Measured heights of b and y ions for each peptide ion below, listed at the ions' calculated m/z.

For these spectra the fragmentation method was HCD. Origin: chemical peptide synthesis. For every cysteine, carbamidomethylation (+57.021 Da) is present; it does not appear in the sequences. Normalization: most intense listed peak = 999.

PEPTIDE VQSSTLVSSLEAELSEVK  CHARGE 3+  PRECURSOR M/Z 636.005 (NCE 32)
147.113 326 y1
228.134 191 b2
462.256 609 y4
575.340 243 y5
616.330 367 b6
704.383 358 y6
775.420 999 y7
904.462 811 y8
1104.578 222 y10
1191.610 464 y11

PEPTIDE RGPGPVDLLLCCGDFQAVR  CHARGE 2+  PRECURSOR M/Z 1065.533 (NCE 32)
175.119 473 y1
473.283 77 y4
620.352 999 y5
679.352 999 b7
905.520 104 b9
928.943 123 b17(2+)
1018.604 121 b10
1338.629 86 y11
1338.666 86 b12
1451.713 703 y12
1510.714 526 b14
1955.947 132 b18

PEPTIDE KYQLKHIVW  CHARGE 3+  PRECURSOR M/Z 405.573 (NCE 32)
205.097 999 y1
292.166 82 b2
304.166 91 y2
399.735 200 b6(2+)
420.224 88 b3
456.277 208 b7(2+)
533.308 155 b4
661.403 225 b5
798.462 98 b6

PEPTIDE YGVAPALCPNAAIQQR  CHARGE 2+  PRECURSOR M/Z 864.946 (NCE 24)
175.119 15 y1
221.092 41 b2
303.178 21 y2
320.160 231 b3
391.198 153 b4
431.236 74 y3
488.250 23 b5
529.264 18 y9(2+)
544.320 30 y4
559.287 47 b6
585.806 5 y10(2+)
615.357 34 y5
669.851 999 y12(2+)
672.372 142 b7
686.394 24 y6
705.370 348 y13(2+)
754.904 18 y14(2+)
800.437 14 y7
832.402 148 b8
897.490 433 y8
1043.498 7 b10
1057.521 321 y9
1114.535 16 b11
1170.605 99 y10
1185.572 8 b12
1241.642 44 y11
1298.656 24 b13
1338.695 404 y12
1409.732 24 y13

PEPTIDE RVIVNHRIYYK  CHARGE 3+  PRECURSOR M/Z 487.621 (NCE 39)
147.113 862 y1
256.177 110 b2
310.176 119 y2
360.219 77 b6(2+)
369.261 211 b3
438.270 999 b7(2+)
494.812 323 b8(2+)
576.343 388 b9(2+)
582.372 318 b5
603.343 107 y9(2+)
657.875 105 b10(2+)
719.431 178 b6

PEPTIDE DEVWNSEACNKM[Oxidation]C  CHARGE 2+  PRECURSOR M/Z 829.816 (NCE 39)
179.048 116 y1
245.077 999 b2
326.084 121 y2
344.145 131 b3
454.179 100 y3
530.225 51 b4
568.222 59 y4
644.267 12 b5
728.252 31 y5
799.290 32 y6
928.332 6 y7
1015.364 18 y8
1129.407 8 y9